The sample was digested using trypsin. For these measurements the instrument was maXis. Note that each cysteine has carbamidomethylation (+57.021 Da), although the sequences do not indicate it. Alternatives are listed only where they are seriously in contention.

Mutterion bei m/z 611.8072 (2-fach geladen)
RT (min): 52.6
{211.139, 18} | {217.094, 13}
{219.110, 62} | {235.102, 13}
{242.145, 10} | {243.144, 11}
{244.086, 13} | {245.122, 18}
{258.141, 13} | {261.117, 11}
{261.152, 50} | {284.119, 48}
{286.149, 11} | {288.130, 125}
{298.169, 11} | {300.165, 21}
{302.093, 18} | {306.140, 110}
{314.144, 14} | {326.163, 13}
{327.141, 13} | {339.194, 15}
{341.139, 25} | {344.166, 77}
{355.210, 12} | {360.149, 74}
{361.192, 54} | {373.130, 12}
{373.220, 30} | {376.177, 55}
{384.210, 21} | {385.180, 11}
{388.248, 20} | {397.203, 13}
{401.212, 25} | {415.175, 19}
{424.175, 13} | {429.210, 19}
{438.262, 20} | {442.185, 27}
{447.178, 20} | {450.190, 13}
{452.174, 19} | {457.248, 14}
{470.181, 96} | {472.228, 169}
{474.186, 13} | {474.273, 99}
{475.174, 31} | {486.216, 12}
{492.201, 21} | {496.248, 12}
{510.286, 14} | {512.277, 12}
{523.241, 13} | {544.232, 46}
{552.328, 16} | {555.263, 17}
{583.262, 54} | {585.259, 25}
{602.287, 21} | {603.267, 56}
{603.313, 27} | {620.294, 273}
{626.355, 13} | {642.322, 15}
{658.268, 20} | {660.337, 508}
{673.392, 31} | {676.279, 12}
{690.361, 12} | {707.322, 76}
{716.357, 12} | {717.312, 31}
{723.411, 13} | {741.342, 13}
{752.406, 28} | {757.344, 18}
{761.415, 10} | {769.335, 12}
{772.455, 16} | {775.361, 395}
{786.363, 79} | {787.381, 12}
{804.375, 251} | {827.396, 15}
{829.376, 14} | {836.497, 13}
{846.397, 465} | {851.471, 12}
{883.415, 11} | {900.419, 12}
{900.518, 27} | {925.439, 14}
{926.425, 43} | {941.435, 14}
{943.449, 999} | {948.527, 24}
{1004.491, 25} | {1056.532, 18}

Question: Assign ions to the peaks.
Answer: 219.11: b2, 261.15: y2, 288.13: b3-H2O, 298.17: int SLP, 306.14: b3, 360.15: int PFD, 376.18: y3, 401.21: b4-H2O, 429.21: int PSPF, 447.18: int SPFD, 523.24: y4, 544.23: int PSPFD, 602.29: y5-H2O, 603.27: y5-NH3, 620.29: y5, 707.32: y6, 786.36: y7-H2O, 804.38: y7, 1004.49: y9

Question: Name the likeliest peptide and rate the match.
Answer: AFSLPSPFDNK
Conf.: secure
Alternative assignments: nothing close
Looks chimeric with: IPLQVWVIQK (2+), giving 211.14: b2, 388.25: y3, 673.39: y5, 772.46: y6, 900.52: y7